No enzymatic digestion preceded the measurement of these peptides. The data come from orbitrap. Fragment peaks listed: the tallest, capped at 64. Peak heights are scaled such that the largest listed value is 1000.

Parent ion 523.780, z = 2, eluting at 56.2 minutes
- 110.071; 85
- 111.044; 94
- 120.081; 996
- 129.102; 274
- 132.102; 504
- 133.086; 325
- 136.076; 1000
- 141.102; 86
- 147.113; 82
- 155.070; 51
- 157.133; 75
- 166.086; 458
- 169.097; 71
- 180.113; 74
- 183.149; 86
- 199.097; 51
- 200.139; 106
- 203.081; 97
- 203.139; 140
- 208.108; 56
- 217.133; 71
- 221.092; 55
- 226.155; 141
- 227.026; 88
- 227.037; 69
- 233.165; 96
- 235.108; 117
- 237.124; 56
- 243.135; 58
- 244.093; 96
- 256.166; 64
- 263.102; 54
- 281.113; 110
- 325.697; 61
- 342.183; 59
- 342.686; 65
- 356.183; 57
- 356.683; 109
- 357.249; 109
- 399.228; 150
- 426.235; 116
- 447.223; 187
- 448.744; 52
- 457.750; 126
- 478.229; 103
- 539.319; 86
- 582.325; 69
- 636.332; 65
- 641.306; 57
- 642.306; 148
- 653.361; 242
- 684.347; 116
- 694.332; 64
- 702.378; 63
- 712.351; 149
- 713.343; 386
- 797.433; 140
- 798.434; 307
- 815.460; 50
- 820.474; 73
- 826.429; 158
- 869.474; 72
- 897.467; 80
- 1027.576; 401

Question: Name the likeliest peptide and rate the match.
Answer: APKEINIDF, secure

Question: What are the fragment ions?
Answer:
immonium F	120.081
a2	141.102
y1	166.086
b2	169.097
y2-H2O	263.102
y2	281.113
b4	426.235
b5	539.319
PKEIN internal	582.325
b6-NH3	636.332
b6	653.361

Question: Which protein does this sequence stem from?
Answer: Regulator of G-protein signaling 21 (RGS21, Q2M5E4), residues 82 to 90; the same sequence is also encoded elsewhere (other genes: 1).